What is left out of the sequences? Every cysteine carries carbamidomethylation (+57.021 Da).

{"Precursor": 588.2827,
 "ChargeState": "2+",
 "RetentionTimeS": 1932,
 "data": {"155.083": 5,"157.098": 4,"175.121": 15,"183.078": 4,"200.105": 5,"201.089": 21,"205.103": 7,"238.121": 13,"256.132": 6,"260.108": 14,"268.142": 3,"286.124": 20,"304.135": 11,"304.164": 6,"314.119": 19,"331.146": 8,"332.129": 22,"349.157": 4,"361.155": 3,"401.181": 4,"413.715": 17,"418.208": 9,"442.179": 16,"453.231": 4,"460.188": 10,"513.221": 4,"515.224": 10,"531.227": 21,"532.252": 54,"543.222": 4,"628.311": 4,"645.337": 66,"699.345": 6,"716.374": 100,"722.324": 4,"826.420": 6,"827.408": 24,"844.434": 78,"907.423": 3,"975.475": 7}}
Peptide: (+42.01)-GTMQAINNER [99%]
Mods: acetylation on the N-terminus
Calculated monoisotopic mass: 1174.5401 Da
Cleavages seen: 8 of 9
Species: Homo sapiens
Neutral mass: 1174.551 Da
Residues the ladder does not order: G1-T2
Marked peaks: {"175.121": "y1", "304.164": "y2", "418.208": "y3", "532.252": "y4", "645.337": "y5", "716.374": "y6", "844.434": "y7", "975.475": "y8", "201.089": "b2", "332.129": "b3", "460.188": "b4", "531.227": "b5", "401.181": "y3-NH3", "515.224": "y4-NH3", "628.311": "y5-NH3", "699.345": "y6-NH3", "826.420": "y7-H2O", "827.408": "y7-NH3", "413.715": "y7-H2O++", "183.078": "b2-H2O", "314.119": "b3-H2O", "442.179": "b4-H2O", "513.221": "b5-H2O", "304.135": "a3", "200.105": "int. QA", "260.108": "int. MQ", "331.146": "int. MQA", "361.155": "int. TMQ"}

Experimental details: Sample organism: Homo sapiens. Cleavage enzyme: trypsin. Spectra were acquired by HCD fragmentation.